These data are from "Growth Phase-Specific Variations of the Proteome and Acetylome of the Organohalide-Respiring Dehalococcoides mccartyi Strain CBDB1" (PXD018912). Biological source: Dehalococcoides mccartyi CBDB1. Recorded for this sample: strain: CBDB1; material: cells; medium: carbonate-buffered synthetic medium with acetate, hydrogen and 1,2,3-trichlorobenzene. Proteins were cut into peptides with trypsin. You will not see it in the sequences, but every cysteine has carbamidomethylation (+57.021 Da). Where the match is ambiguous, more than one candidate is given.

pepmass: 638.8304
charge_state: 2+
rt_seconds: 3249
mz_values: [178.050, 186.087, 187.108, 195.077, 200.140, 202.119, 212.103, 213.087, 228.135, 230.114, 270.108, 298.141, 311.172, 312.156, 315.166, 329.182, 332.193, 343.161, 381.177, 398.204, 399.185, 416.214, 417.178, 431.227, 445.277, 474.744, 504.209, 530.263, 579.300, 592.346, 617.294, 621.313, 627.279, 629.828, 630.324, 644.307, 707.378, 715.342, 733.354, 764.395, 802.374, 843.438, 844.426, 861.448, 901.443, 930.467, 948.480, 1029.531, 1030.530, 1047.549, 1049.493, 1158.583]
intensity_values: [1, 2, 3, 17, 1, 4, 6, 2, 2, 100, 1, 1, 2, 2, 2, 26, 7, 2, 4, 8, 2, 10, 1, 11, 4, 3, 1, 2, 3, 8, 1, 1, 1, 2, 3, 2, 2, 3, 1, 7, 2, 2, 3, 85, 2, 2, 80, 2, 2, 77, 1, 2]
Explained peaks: 230.114 = b2, 861.448 = y8, 948.480 = y9, 1047.549 = y10, 329.182 = b3, 431.227 = y8++, 416.214 = b4, 592.346 = y5, 398.204 = b4-H2O, 764.395 = y7, 332.193 = y3, 212.103 = b2-H2O, 202.119 = a2, 445.277 = y4, 187.108 = int(VS), 844.426 = y8-NH3, 474.744 = y9++, 630.324 = precursor-NH3++, 579.300 = y11-H2O++, 930.467 = y9-H2O, 1158.583 = y11-NH3, 530.263 = int(PGDFI), 629.828 = precursor-H2O++, 213.087 = b2-NH3, 1030.530 = y10-NH3, 843.438 = y8-H2O, 399.185 = b4-NH3, 315.166 = y3-NH3, 312.156 = b3-NH3, 707.378 = y6, 644.307 = int(PGDFIN), 186.087 = int(NA), 1029.531 = y10-H2O, 228.135 = int(QV), 311.172 = b3-H2O, 417.178 = int(PGDF), 200.140 = y2-H2O, 270.108 = int(PGD)
Call: TQVSPGDFINAK
Match probability: 99%
Modifications: none
Elemental formula: C56H89N15O19
Calculated mass: 1275.6459 Da
Share of listed intensity explained: 93%
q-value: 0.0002
Observed mass: 1275.646 Da